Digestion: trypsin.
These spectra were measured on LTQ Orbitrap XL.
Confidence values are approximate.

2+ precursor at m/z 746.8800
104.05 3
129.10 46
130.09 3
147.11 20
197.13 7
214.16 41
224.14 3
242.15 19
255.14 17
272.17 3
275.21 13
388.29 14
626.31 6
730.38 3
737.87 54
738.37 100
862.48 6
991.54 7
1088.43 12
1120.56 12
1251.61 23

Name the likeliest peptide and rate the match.
1. QLMEEC[Carbamidomethyl]AKDIKK, 0.99

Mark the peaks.
precursor-17^2 738.37; precursor-18^2 737.87; y(1)-18 129.10; a(2) 214.16; y(10) 1251.61; y(1) 147.11; b(2) 242.15; y(3) 388.29; y(2) 275.21; b(9)-17 1088.43; y(9) 1120.56; y(8) 991.54; y(10)^2 626.31; y(7) 862.48; y(1)-17 130.09; b(2)-18 224.14; immonium M 104.05

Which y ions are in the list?
y1, y2, y3, y7, y8, y9 and y10.

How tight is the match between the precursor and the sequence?
The error is +1.9 ppm, given a calculated m/z of 746.8785.

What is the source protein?
Glutarate-semialdehyde dehydrogenase (davD, Q88RC0), residues 240 to 251.